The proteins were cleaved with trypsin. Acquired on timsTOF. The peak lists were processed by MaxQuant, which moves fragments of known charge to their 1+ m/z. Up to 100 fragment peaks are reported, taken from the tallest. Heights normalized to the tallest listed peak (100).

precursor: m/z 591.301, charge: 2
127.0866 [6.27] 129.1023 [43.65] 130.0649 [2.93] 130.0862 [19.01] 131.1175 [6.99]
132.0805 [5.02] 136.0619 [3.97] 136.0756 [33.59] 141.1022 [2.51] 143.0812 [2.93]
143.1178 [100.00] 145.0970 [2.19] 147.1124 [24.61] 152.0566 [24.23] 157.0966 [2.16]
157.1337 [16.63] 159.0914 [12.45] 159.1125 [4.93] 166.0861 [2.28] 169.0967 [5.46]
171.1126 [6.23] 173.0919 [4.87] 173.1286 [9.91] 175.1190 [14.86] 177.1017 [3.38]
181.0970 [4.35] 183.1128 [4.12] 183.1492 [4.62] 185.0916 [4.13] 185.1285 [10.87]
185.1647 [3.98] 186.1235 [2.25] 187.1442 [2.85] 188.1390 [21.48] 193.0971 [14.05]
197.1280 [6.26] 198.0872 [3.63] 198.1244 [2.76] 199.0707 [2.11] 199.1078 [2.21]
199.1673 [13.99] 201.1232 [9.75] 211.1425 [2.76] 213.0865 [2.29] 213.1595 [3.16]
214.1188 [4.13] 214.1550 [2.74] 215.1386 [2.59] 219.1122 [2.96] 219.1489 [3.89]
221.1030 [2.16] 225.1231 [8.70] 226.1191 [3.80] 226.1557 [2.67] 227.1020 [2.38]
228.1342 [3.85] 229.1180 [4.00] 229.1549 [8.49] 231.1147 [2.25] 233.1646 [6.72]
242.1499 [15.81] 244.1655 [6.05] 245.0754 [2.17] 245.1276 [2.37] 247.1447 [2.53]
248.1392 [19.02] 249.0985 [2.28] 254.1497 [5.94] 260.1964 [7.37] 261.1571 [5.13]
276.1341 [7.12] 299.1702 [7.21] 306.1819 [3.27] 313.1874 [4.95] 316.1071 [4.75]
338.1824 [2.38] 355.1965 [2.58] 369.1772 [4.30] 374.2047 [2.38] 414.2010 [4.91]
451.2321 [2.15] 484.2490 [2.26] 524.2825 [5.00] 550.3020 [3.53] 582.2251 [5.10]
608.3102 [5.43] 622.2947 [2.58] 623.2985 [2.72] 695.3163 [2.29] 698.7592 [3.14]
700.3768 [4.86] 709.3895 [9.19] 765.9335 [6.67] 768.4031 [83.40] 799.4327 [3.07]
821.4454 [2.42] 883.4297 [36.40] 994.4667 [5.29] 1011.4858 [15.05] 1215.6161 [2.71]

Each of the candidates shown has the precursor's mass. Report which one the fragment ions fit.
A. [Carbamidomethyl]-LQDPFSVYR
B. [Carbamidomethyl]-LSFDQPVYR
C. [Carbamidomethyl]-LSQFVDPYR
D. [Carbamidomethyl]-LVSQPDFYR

[Carbamidomethyl]-LQDPFSVYR, labeled A. b and y ion matches: 9 for A, 4 for B, 4 for C and 4 for D.

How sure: good, 90%
Labelled peaks:
m/z 175.12: y1
m/z 338.18: y2
m/z 524.28: y4
m/z 768.40: y6
m/z 883.43: y7
m/z 1011.49: y8
m/z 171.11: b1
m/z 299.17: b2
m/z 414.20: b3
m/z 994.47: y8-NH3
m/z 143.12: a1
m/z 136.08: Y immonium